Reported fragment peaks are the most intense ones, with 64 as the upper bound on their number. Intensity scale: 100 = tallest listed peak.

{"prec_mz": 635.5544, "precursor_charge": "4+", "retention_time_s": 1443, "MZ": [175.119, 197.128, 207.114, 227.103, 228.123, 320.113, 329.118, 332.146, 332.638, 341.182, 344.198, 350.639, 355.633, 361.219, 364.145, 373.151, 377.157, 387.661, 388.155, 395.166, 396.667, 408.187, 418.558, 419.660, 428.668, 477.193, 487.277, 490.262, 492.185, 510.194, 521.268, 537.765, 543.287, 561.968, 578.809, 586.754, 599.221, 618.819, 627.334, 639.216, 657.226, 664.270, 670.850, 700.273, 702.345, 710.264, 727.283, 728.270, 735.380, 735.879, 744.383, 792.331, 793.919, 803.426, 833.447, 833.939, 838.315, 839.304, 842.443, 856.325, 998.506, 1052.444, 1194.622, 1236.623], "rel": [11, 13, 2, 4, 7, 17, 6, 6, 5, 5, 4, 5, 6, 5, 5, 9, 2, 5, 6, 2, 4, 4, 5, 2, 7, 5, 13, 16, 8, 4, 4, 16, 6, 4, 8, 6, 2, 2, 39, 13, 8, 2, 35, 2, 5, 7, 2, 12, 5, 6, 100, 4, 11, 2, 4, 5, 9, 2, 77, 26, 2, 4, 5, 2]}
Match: EQHDM[Oxidation]AQPVFSPAVQRPDEVSR (very high, 99%)
Formula: C107H167N33O37S
Precursor mass error: -1.4 ppm
Taxon: Myxococcus xanthus
Interpreted peaks:
175.119 → y1+
197.128 → internal PV
320.113 → b5-H2O++
329.118 → b5++
344.198 → internal PVF
355.633 → b6-H2O++
361.219 → y3+
377.157 → b3-H2O+
395.166 → b3+
418.558 → y11+++
419.660 → b7-H2O++
428.668 → b7++
477.193 → b8++
490.262 → y4+
492.185 → b4-H2O+
510.194 → b4+
543.287 → y9++
561.968 → y15+++
578.809 → y10++
618.819 → y11-NH3++
627.334 → y11++
639.216 → b5-H2O+
657.226 → b5+
664.270 → b6-CH4SO+
670.850 → y12++
700.273 → a6+
702.345 → y6+
728.270 → b6+
735.380 → y13-H2O++
735.879 → y13-H2O++ isotope
744.383 → y13++
792.331 → b7-CH4SO+
793.919 → y14++
838.315 → b7-H2O+
839.304 → b7-NH3+
842.443 → y15++
856.325 → b7+
1052.444 → b9+
1236.623 → y11-NH3+

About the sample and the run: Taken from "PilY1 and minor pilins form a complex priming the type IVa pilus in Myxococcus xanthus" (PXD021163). Source species: Myxococcus xanthus DK 1622. Sample details: strain: DK1622 derivative. The protease used was trypsin. These spectra were measured on Q Exactive.